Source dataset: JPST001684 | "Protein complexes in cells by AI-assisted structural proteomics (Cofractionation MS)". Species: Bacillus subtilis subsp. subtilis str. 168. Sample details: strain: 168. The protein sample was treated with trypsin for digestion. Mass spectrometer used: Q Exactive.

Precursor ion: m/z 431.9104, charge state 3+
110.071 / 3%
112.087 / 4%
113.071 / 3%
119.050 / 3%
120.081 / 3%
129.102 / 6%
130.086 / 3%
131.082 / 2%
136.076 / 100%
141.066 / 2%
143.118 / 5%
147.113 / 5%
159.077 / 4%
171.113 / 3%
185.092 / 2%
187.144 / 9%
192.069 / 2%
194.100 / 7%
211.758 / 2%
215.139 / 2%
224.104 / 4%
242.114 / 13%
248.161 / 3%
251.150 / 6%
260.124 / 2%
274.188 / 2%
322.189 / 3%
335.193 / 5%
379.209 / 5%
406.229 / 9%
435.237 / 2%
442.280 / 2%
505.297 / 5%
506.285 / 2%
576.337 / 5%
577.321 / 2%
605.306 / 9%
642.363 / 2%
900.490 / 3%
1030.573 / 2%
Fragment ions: y1 +K at 147.113; y2 +T at 248.161; y3 +S at 335.193; y4 +A at 406.229; y5 +V at 505.297; y6 +A at 576.337; b2 +LH at 251.150; b3 +A at 322.189; b4 +G at 379.209; b6 +PE at 605.306; y1-H2O at 129.102; y1-NH3 at 130.086; internal AST-H2O at 242.114; internal AST at 260.124; Imm-H at 110.071
Best candidate: LHAGPEIAVASTK (confidence 0.99)
Mods: none
Calculated mass: 1292.7089 Da
Precursor mass error: +0.4 ppm
Intensity explained: 31%
Source protein: Glutamine--fructose-6-phosphate aminotransferase [isomerizing] (glmS, P0CI73)
Residues: 388-400
Neutral mass: 1292.709 Da
Specificity: one end was not made by the enzyme
Order not shown by the fragments: L1-H2, P5-E6